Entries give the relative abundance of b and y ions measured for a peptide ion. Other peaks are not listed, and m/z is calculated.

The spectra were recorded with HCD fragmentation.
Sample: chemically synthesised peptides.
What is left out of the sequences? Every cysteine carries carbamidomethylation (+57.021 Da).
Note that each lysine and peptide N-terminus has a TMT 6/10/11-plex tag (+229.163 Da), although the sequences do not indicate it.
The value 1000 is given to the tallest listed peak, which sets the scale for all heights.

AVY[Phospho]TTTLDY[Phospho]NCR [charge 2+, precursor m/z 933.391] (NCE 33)
175.119; 720 <y1> | 301.207; 840 <b1> | 335.150; 150 <y2> | 400.276; 650 <b2> | 449.193; 130 <y3>
612.242; 160 <y9(2+)> | 643.305; 300 <b3> | 692.222; 1000 <y4> | 744.353; 200 <b4> | 807.249; 270 <y5>
845.401; 160 <b5> | 920.333; 170 <y6> | 1021.381; 180 <y7> | 1059.532; 90 <b7> | 1122.429; 120 <y8>
1174.559; 520 <b8> | 1223.476; 220 <y9> | 1466.506; 200 <y10> | 1531.632; 50 <b10> | 1565.574; 210 <y11>
1691.663; 80 <b11>

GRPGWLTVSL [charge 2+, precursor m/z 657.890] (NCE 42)
132.102; 300 <y1> | 219.134; 780 <y2> | 287.192; 50 <b1> | 318.202; 20 <y3> | 392.227; 320 <b5(2+)>
419.250; 10 <y4> | 443.293; 220 <b2> | 448.769; 420 <b6(2+)> | 499.293; 1000 <b7(2+)> | 548.827; 320 <b8(2+)>
592.343; 220 <b9(2+)> | 597.367; 60 <b4> | 783.446; 140 <b5> | 872.488; 20 <y8> | 896.530; 90 <b6>
997.578; 180 <b7> | 1096.646; 30 <b8>

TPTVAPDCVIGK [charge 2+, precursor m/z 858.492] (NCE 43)
331.218; 1000 <b1> | 376.276; 310 <y1> | 428.271; 20 <b2> | 433.297; 800 <y2> | 529.318; 430 <b3>
546.381; 520 <y3> | 628.387; 380 <b4> | 645.450; 110 <y4> | 699.424; 290 <b5> | 805.480; 240 <y5>
911.504; 70 <b7> | 920.507; 60 <y6> | 1017.560; 350 <y7> | 1071.534; 50 <b8> | 1088.597; 120 <y8>
1170.603; 20 <b9> | 1187.666; 30 <y9> | 1385.766; 40 <y11>

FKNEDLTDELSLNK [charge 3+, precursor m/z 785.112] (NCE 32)
367.752; 30 <b2(2+)> | 376.276; 200 <y1> | 424.773; 50 <b3(2+)> | 489.295; 110 <b4(2+)> | 490.319; 450 <y2>
546.808; 1000 <b5(2+)> | 603.403; 200 <y3> | 653.874; 180 <b7(2+)> | 690.435; 640 <y4> | 711.387; 870 <b8(2+)>
734.497; 10 <b2> | 775.909; 870 <b9(2+)> | 803.519; 210 <y5> | 832.451; 410 <b10(2+)> | 848.539; 10 <b3>
875.967; 240 <b11(2+)> | 932.561; 210 <y6> | 977.582; 10 <b4> | 989.049; 40 <y13(2+)> | 989.530; 80 <b13(2+)>
1047.588; 100 <y7> | 1092.609; 60 <b5> | 1148.636; 90 <y8> | 1205.693; 20 <b6> | 1261.720; 110 <y9>
1306.741; 10 <b7> | 1376.747; 30 <y10> | 1421.768; 30 <b8> | 1550.810; 20 <b9> | 1663.894; 10 <b10>

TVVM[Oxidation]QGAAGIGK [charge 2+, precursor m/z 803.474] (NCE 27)
331.218; 480 <b1> | 376.276; 250 <y1> | 430.286; 810 <b2> | 433.297; 1000 <y2> | 529.355; 770 <b3>
539.300; 40 <y9(2+)> | 546.381; 160 <y3> | 603.403; 560 <y4> | 638.368; 30 <y11(2+)> | 674.440; 430 <y5>
676.390; 250 <b4> | 745.477; 180 <y6> | 861.470; 70 <b6> | 930.557; 230 <y8> | 932.507; 170 <b7>
1003.544; 180 <b8> | 1077.592; 210 <y9> | 1173.650; 160 <b10> | 1176.661; 170 <y10> | 1230.671; 40 <b11>
1275.729; 100 <y11>

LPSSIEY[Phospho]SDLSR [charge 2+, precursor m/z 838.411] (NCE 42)
175.119; 610 <y1> | 262.151; 210 <y2> | 343.254; 1000 <b1> | 375.235; 960 <y3> | 440.307; 40 <b2>
490.262; 90 <y4> | 527.339; 80 <b3> | 577.294; 80 <y5> | 614.371; 210 <b4> | 727.455; 110 <b5>
820.324; 100 <y6> | 856.498; 160 <b6> | 949.366; 60 <y7> | 1062.450; 40 <y8> | 1149.482; 50 <y9>
1301.586; 60 <b9> | 1333.567; 220 <y11>